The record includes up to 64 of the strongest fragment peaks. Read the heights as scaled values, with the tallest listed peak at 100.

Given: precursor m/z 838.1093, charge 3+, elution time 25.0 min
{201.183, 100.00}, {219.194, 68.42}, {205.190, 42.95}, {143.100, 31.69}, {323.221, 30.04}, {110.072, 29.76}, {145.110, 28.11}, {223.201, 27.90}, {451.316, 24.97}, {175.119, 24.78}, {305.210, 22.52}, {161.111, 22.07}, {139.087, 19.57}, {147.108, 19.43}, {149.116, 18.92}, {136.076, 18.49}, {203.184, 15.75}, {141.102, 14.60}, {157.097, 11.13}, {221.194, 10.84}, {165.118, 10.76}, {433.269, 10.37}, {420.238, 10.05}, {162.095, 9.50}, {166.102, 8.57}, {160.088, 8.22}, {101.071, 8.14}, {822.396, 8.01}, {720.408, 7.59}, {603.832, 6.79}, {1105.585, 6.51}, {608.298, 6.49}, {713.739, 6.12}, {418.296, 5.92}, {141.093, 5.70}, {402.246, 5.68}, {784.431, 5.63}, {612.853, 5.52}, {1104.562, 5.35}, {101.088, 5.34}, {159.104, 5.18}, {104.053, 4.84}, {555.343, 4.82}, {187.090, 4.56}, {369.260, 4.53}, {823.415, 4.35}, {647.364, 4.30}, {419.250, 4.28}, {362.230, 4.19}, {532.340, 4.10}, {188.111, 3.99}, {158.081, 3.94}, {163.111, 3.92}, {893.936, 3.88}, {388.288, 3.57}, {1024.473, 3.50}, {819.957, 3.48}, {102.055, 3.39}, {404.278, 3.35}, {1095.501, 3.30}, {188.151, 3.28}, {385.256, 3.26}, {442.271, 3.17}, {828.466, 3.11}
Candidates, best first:
* [+304.2054]-GMDVDMAAFEEEK[+304.2054]K[+304.2054] (90%)
Modifications: an iTRAQ 8-plex tag on the N-terminus, an iTRAQ 8-plex tag on K13 and an iTRAQ 8-plex tag on K14
Calculated mass: 2511.3117 Da
Precursor mass error: -2.2 ppm
Share of listed intensity explained: 10%
Source protein: Alanine--tRNA ligase (AARS, A0A3Q1FTP4)
Protein positions: 433-446
Organism: Acanthochromis polyacanthus
Precursor neutral mass: 2511.306 Da
Marked peaks:
{201.183, 100.00} [n/a], {219.194, 68.42} [n/a], {205.190, 42.95} [n/a], {143.100, 31.69} [n/a], {323.221, 30.04} [n/a], {110.072, 29.76} [n/a], {145.110, 28.11} [n/a], {223.201, 27.90} [n/a], {451.316, 24.97} [y(1)], {175.119, 24.78} [n/a], {305.210, 22.52} [intact tag], {161.111, 22.07} [n/a], {139.087, 19.57} [n/a], {147.108, 19.43} [n/a], {149.116, 18.92} [n/a], {136.076, 18.49} [n/a], {203.184, 15.75} [n/a], {141.102, 14.60} [n/a], {157.097, 11.13} [n/a], {221.194, 10.84} [n/a], {165.118, 10.76} [n/a], {433.269, 10.37} [n/a], {420.238, 10.05} [n/a], {162.095, 9.50} [n/a], {166.102, 8.57} [n/a], {160.088, 8.22} [n/a], {101.071, 8.14} [n/a], {822.396, 8.01} [b(5)], {720.408, 7.59} [n/a], {603.832, 6.79} [n/a], {1105.585, 6.51} [n/a], {608.298, 6.49} [b(3)], {713.739, 6.12} [n/a], {418.296, 5.92} [n/a], {141.093, 5.70} [n/a], {402.246, 5.68} [n/a], {784.431, 5.63} [n/a], {612.853, 5.52} [n/a], {1104.562, 5.35} [n/a], {101.088, 5.34} [n/a], {159.104, 5.18} [n/a], {104.053, 4.84} [imm M], {555.343, 4.82} [n/a], {187.090, 4.56} [n/a], {369.260, 4.53} [n/a], {823.415, 4.35} [n/a], {647.364, 4.30} [n/a], {419.250, 4.28} [n/a], {362.230, 4.19} [b(1)], {532.340, 4.10} [n/a], {188.111, 3.99} [n/a], {158.081, 3.94} [n/a], {163.111, 3.92} [n/a], {893.936, 3.88} [n/a], {388.288, 3.57} [n/a], {1024.473, 3.50} [b(7)], {819.957, 3.48} [n/a], {102.055, 3.39} [imm E], {404.278, 3.35} [n/a], {1095.501, 3.30} [b(8)], {188.151, 3.28} [n/a], {385.256, 3.26} [n/a], {442.271, 3.17} [n/a], {828.466, 3.11} [n/a]

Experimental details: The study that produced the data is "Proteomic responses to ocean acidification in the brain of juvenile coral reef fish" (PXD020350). The material is from Acanthochromis polyacanthus. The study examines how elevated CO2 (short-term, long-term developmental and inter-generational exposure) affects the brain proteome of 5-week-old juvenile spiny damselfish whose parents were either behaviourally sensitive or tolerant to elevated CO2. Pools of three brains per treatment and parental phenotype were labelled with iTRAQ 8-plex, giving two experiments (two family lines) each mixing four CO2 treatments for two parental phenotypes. Experimental condition: material: whole brain; time: juvenile, 5 weeks old; extract: protein, tryptic peptides, SCX fractionated; mixed channels: control and elevated CO2 (short-term, long-term, inter-generational) for sensitive and tolerant parental phenotypes. Peptides were produced with trypsin as the protease. Acquisition instrument: Q Exactive HF.